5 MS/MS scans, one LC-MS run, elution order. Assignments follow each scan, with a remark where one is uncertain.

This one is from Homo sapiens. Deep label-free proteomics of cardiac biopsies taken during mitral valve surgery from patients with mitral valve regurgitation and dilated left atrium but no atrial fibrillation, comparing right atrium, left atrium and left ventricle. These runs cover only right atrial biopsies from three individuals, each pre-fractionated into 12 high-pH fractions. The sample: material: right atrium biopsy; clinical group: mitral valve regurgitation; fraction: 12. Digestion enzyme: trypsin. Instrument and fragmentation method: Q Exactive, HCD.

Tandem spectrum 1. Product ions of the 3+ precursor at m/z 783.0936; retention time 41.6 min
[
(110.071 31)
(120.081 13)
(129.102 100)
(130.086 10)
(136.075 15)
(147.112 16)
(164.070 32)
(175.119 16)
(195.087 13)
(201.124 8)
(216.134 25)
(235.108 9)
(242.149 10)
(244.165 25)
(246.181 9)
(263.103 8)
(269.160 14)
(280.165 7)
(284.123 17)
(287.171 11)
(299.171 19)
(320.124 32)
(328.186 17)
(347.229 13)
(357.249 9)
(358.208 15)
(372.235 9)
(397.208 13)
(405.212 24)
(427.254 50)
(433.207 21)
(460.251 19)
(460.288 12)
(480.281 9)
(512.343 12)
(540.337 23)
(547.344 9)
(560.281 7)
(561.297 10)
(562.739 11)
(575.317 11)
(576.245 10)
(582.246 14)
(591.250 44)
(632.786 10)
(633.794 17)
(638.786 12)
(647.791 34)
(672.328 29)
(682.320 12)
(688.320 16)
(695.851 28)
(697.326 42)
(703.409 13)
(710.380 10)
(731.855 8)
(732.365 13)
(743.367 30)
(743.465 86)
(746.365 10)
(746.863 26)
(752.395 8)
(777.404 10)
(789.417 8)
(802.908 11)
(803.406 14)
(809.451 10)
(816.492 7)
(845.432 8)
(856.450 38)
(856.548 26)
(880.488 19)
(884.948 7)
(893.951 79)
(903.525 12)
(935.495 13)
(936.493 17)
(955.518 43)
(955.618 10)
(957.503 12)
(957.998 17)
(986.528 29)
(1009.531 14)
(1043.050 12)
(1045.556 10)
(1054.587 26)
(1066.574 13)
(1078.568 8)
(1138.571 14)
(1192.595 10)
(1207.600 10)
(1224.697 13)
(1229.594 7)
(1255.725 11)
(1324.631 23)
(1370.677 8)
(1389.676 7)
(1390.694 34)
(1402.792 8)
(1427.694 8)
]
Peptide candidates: {"SKAAW[+15.9949]EAGKFGNEVIPVTVTVK": "fairly confident"}
Modified residues: oxidation on W5; Error: +0.3 ppm; Explained intensity: 26%; Bonds covered: 13 of 21; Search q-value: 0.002; Protein: Acetyl-CoA acetyltransferase, mitochondrial (ACAT1, P24752); Species: Homo sapiens
Fragment annotation: 147.112 is y_1, 246.181 is y_2, 347.229 is y_3, 547.344 is y_5, 743.465 is y_7, 372.235 is y_7^2, 856.548 is y_8, 955.618 is y_9, 1255.725 is y_12, 1402.792 is y_13, 1066.574 is y_20^2, 216.134 is b_2, 287.171 is b_3, 358.208 is b_4, 560.281 is b_5, 746.365 is b_14^2, 802.908 is b_15^2, 129.102 is y_1-H2O, 130.086 is y_1-NH3, 986.528 is y_18-H2O^2, 269.160 is b_3-H2O, 688.320 is b_13-NH3^2, 120.081 is Imm-F, 803.406 is b_15^2 13C

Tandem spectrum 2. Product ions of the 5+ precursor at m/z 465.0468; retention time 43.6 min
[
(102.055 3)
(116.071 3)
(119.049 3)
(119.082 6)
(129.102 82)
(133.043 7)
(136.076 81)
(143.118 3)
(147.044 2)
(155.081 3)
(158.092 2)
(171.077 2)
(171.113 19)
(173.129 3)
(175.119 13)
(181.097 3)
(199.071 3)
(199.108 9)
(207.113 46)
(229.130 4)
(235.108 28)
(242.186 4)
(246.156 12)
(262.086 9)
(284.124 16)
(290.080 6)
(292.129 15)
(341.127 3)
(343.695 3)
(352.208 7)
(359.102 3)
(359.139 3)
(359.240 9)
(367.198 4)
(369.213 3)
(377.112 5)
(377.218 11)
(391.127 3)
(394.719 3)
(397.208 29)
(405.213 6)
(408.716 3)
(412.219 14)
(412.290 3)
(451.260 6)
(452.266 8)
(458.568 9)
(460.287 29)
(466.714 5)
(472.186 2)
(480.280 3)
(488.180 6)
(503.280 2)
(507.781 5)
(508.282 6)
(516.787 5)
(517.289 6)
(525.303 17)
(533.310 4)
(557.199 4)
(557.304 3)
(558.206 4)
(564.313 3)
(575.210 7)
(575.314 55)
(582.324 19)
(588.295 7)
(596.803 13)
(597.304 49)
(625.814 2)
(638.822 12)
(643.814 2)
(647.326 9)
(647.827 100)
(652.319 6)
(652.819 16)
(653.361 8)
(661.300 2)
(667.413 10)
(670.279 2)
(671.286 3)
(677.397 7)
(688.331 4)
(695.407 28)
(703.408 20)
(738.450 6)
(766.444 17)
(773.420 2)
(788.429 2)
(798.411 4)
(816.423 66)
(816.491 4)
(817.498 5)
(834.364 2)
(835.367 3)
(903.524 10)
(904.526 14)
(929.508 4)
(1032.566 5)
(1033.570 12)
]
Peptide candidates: {"YAGLKPGELPTC[+57.0215]ESLKDTIAR picked at isotope +2": "confident"}
Modified residues: carbamidomethylation on C12; Explained intensity: 72%; Bonds covered: 17 of 20; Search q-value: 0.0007; Protein: Phosphoglycerate mutase 2 (PGAM2, P15259); Species: Homo sapiens
Fragment annotation: 175.119 is y_1, 246.156 is y_2, 359.240 is y_3, 460.287 is y_4, 575.314 is y_5, 703.408 is y_6, 352.208 is y_6^2, 816.491 is y_7, 903.524 is y_8, 452.266 is y_8^2, 1032.566 is y_9, 516.787 is y_9^2, 596.803 is y_10^2, 647.326 is y_11^2, 235.108 is b_2, 292.129 is b_3, 405.213 is b_4, 533.310 is b_5, 816.423 is b_8, 408.716 is b_8^2, 929.508 is b_9, 564.313 is b_11^2, 158.092 is y_1-NH3, 229.130 is y_2-NH3, 557.304 is y_5-H2O, 343.695 is y_6-NH3^2, 507.781 is y_9-H2O^2, 588.295 is y_10-NH3^2, 798.411 is b_8-H2O, 207.113 is a_2, 377.218 is a_4, 788.429 is a_8, 143.118 is int GL-CO, 155.081 is int PG, 171.113 is int GL, 181.097 is int PT-H2O, 199.108 is int PT, 242.186 is int LK, 262.086 is int TC[+57.0215], 284.124 is int PGE, 290.080 is int C[+57.0215]E, 341.127 is int PTC[+57.0215]-H2O, 359.102 is int C[+57.0215]ES-H2O, 359.139 is int PTC[+57.0215], 377.112 is int C[+57.0215]ES, 391.127 is int TC[+57.0215]E, 397.208 is int PGEL, 412.219 is int KPGE, 488.180 is int PTC[+57.0215]E, 575.210 is int PTC[+57.0215]ES, 102.055 is Imm-E, 133.043 is Imm-C(cam), 136.076 is Imm-Y, 508.282 is y_9-H2O^2 13C, 517.289 is y_9^2 13C, 597.304 is y_10^2 13C, 647.827 is y_11^2 13C, 817.498 is y_7 13C, 904.526 is y_8 13C, 1033.570 is y_9 13C

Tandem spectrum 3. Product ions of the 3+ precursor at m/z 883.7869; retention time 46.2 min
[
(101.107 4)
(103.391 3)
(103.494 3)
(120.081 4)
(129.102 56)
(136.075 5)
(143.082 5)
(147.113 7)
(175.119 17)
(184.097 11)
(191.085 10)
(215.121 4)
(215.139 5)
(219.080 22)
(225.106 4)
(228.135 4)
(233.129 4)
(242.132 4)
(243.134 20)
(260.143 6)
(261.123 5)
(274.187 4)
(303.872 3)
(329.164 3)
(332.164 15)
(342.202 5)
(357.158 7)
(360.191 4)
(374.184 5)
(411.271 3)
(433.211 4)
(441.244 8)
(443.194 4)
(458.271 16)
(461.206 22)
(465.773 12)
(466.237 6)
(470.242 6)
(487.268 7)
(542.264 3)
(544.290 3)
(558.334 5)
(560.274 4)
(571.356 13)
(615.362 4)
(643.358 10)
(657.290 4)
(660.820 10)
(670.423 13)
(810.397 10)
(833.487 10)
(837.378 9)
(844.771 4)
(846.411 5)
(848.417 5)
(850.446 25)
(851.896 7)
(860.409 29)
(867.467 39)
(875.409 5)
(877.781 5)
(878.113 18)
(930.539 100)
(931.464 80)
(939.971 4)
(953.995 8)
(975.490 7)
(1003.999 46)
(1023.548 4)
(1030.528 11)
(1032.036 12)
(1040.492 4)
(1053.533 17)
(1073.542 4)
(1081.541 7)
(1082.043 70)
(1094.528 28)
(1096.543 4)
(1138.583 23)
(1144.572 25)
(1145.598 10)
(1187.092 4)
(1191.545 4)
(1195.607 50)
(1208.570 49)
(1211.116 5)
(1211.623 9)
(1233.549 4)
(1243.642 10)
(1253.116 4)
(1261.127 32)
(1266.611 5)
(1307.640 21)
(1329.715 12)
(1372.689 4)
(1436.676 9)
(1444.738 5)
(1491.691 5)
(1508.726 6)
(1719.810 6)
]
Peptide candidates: {"KMNLGVGAYRDDNGK[+100.0160]PYVLPSVR": "fairly confident"}
Modified residues: succinylation on K15; Error: +0.3 ppm; Explained intensity: 55%; Bonds covered: 18 of 22; Protein: Aspartate aminotransferase, mitochondrial (GOT2, P00505); Species: Homo sapiens
Fragment annotation: 175.119 is y_1, 274.187 is y_2, 458.271 is y_4, 571.356 is y_5, 670.423 is y_6, 833.487 is y_7, 930.539 is y_8, 465.773 is y_8^2, 1329.715 is y_11, 1444.738 is y_12, 939.971 is y_15^2, 975.490 is y_16^2, 1003.999 is y_17^2, 1053.533 is y_18^2, 1082.043 is y_19^2, 1138.583 is y_20^2, 1195.607 is y_21^2, 1261.127 is y_22^2, 260.143 is b_2, 374.184 is b_3, 487.268 is b_4, 544.290 is b_5, 643.358 is b_6, 660.820 is b_12^2, 1491.691 is b_14, 1719.810 is b_15, 860.409 is b_15^2, 1096.543 is b_19^2, 441.244 is y_4-NH3, 931.464 is y_15-NH3^2, 1187.092 is y_21-NH3^2, 242.132 is b_2-H2O, 357.158 is b_3-NH3, 470.242 is b_4-NH3, 851.896 is b_15-NH3^2, 101.107 is a_1, 615.362 is a_6, 877.781 is parent-H2O^3, 878.113 is parent-NH3^3, 228.135 is int NL, 233.129 is int PY-CO, 261.123 is int PY, 360.191 is int PYV, 136.075 is Imm-Y

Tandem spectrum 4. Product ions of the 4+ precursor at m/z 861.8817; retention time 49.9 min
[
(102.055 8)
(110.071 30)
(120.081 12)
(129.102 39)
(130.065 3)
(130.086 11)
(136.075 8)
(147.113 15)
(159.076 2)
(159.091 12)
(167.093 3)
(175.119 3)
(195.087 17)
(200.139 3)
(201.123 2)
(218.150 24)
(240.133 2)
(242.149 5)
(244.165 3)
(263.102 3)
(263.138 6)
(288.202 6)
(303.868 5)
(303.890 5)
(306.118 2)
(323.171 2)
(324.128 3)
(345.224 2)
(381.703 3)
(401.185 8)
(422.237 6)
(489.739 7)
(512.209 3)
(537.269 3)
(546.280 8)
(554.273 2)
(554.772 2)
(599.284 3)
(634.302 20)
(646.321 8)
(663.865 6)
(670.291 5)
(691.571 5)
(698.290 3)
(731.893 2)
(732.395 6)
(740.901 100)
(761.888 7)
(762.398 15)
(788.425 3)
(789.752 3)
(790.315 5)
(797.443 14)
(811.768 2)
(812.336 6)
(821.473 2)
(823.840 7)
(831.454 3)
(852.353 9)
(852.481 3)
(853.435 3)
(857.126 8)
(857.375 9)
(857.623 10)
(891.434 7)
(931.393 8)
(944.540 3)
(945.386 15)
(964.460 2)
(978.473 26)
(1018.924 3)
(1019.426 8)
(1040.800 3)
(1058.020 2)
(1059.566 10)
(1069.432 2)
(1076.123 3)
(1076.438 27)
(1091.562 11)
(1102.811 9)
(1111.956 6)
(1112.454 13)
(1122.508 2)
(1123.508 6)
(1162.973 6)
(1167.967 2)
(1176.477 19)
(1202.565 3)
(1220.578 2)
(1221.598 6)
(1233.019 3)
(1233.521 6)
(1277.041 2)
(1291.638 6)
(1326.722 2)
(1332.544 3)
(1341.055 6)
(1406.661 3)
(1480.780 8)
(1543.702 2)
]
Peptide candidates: {"HGESTWNQENRFC[+57.0215]GWFDAELSEKGTEEAK picked at isotope +2": "confident"}
Modified residues: carbamidomethylation on C13; Explained intensity: 60%; Bonds covered: 20 of 28; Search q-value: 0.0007; Protein: Phosphoglycerate mutase 2 (PGAM2, P15259); Species: Homo sapiens
Fragment annotation: 147.113 is y_1, 218.150 is y_2, 634.302 is y_6, 762.398 is y_7, 381.703 is y_7^2, 891.434 is y_8, 978.473 is y_9, 489.739 is y_9^2, 1091.562 is y_10, 546.280 is y_10^2, 1291.638 is y_12, 646.321 is y_12^2, 1406.661 is y_13, 195.087 is b_2, 324.128 is b_3, 512.209 is b_5, 698.290 is b_6, 812.336 is b_7, 1069.432 is b_9, 670.291 is b_11^2, 823.840 is b_13^2, 852.353 is b_14^2, 945.386 is b_15^2, 1018.924 is b_16^2, 1076.438 is b_17^2, 1111.956 is b_18^2, 1176.477 is b_19^2, 1233.019 is b_20^2, 1341.055 is b_22^2, 129.102 is y_1-H2O, 130.086 is y_1-NH3, 200.139 is y_2-H2O, 201.123 is y_2-NH3, 306.118 is b_3-H2O, 1167.967 is b_19-NH3^2, 1332.544 is b_22-NH3^2, 167.093 is a_2, 857.126 is parent-NH3^4, 159.076 is int GT, 263.102 is int FD, 102.055 is Imm-E, 110.071 is Imm-H, 120.081 is Imm-F, 159.091 is Imm-W, 857.375 is parent-NH3^4 13C, 857.623 is parent-NH3^4 13C2, 1019.426 is b_16^2 13C, 1112.454 is b_18^2 13C, 1233.521 is b_20^2 13C

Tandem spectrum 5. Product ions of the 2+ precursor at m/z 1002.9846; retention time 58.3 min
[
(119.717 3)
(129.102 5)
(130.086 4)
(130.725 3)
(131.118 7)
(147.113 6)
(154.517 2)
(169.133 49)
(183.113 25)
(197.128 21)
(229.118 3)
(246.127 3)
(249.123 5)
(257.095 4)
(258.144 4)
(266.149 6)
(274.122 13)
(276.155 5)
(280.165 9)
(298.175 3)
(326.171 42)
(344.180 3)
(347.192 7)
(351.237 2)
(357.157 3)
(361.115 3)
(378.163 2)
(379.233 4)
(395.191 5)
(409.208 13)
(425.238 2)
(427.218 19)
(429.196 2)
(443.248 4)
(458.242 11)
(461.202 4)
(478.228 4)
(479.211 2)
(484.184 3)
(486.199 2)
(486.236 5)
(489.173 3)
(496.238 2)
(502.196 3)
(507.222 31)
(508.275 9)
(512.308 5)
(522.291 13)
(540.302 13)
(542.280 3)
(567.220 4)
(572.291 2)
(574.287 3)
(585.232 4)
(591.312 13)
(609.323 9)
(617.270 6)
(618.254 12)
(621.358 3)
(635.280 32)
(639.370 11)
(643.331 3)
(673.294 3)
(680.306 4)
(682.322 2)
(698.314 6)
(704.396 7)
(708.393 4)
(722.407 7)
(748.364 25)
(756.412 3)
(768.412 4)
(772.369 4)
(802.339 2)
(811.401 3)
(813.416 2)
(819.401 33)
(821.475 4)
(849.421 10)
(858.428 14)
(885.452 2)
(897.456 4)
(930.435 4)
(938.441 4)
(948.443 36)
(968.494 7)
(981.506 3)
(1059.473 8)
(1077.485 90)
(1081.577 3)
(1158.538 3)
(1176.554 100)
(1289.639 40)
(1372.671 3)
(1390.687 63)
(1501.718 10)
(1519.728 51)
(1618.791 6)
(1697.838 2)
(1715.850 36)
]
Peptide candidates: no confident match